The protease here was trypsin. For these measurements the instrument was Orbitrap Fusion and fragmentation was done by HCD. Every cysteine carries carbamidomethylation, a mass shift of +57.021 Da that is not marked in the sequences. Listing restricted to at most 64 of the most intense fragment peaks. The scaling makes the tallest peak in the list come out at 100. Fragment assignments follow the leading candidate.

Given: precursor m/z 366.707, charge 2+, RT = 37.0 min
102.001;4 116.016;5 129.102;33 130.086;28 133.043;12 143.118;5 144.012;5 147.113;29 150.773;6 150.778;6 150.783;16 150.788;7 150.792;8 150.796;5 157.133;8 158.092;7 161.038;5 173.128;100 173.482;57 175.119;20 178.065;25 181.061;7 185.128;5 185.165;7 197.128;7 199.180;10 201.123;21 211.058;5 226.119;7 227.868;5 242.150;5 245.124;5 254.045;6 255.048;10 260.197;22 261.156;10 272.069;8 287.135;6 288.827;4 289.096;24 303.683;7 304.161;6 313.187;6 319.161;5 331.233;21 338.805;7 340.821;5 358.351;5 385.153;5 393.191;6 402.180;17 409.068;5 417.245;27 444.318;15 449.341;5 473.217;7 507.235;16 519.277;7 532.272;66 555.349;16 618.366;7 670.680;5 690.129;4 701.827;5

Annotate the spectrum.
147.113: y1 +K
260.197: y2 +L
331.233: y3 +A
444.318: y4 +L
289.096: b3 +CAG
402.180: b4 +L
473.217: b5 +A
129.102: y1-H2O
130.086: y1-NH3
555.349: y6-NH3
133.043: a1
242.150: internal-AGL
313.187: internal-AGLA

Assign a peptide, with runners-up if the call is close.
CAGLALK
ID confidence: probable
Other candidates: -

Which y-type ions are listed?
y1, y2, y3 and y4.

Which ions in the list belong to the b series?
b3, b4 and b5.

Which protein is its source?
WSC domain-containing protein (CHLRE_17g705250v5, A0A2K3CP85), residues 788 to 794.